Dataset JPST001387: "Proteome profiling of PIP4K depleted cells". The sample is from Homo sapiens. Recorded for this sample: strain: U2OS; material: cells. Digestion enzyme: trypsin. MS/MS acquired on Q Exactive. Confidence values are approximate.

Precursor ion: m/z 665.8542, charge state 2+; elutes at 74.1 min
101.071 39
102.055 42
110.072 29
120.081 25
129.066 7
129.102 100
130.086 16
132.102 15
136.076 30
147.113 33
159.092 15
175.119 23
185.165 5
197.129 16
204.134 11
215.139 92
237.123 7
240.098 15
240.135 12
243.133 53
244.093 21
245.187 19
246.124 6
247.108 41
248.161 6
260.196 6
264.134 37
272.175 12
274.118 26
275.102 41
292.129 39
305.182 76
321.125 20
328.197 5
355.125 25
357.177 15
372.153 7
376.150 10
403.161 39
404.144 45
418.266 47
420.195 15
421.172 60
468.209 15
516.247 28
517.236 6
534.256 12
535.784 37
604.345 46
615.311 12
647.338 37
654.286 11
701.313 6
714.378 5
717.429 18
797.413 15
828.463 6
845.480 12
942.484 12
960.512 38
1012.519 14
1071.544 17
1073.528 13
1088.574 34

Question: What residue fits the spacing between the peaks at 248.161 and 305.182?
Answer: Between the peaks lies a gap of 57.021, matching glycine (G), for which the residue mass is 57.021.

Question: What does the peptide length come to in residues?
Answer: Residue count: 11.

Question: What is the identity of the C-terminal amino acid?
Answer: It is lysine (K).

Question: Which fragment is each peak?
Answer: y(1) at 147.113; y(2) at 248.161; y(3) at 305.182; y(4) at 418.266; y(5) at 604.345; y(6) at 717.429; y(7) at 845.480; y(8) at 960.512; y(9) at 1088.574; b(2) at 243.133; y(1)-H2O at 129.102; y(1)-NH3 at 130.086; y(7)-NH3 at 828.463; y(9)-NH3 at 1071.544; y(9)-H2O²⁺ at 535.784; b(4)-H2O at 468.209; a(2) at 215.139; internal DQL at 357.177; internal QDQ at 372.153; imm. Q at 101.071; imm. E at 102.055; imm. W at 159.092

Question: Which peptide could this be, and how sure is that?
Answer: {"LEQDQLWIGTK": "confident"}

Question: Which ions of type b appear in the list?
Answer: b2.

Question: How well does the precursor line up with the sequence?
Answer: A theoretical m/z of 665.8537 puts the error at +0.7 ppm.

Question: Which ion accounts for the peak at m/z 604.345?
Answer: You are looking at y(5) at m/z 604.345, which corresponds to the last 5 residues (WIGTK), charge 1+.